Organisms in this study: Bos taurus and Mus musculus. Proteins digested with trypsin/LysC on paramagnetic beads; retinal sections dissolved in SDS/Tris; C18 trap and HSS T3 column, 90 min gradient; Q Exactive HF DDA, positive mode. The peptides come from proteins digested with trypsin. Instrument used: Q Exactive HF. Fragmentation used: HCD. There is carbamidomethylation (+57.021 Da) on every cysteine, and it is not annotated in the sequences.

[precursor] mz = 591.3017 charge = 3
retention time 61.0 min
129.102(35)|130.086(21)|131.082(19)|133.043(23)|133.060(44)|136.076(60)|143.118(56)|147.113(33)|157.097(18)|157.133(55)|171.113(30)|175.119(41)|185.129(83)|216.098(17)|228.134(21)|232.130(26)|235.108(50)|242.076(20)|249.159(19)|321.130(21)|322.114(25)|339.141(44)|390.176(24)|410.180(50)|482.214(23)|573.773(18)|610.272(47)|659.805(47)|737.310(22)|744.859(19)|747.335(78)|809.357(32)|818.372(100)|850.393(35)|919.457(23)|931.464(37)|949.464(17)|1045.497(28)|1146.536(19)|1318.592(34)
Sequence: IAVGIGDTNLAHQCFR
How sure: 0.99
Could also be: none found
PTMs: only the fixed ones
Elemental formula: C76H122N24O23S
Mass error: -0.2 ppm
Backbone bonds with an ion: 11 of 15
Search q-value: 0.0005
Source protein: Tetratricopeptide repeat protein 8 (Ttc8, Q8VD72)
Location: 406-421
Organism: Mus musculus
Specificity: one end was not made by the enzyme
Order not shown by the fragments: I1-A2, G4-I5, G6-D7, C14-F15
Fragment matches: 175.119 -> y1, 482.214 -> y3, 610.272 -> y4, 747.335 -> y5, 818.372 -> y6, 931.464 -> y7, 1045.497 -> y8, 1146.536 -> y9, 573.773 -> y9++, 1318.592 -> y11, 659.805 -> y11++, 744.859 -> y13++, 185.129 -> b2, 157.133 -> a2, 129.102 -> int. VG-CO, 143.118 -> int. AV-CO, 157.097 -> int. VG, 171.113 -> int. AV, 216.098 -> int. TN, 228.134 -> int. NL, 133.043 -> immonium C(cam)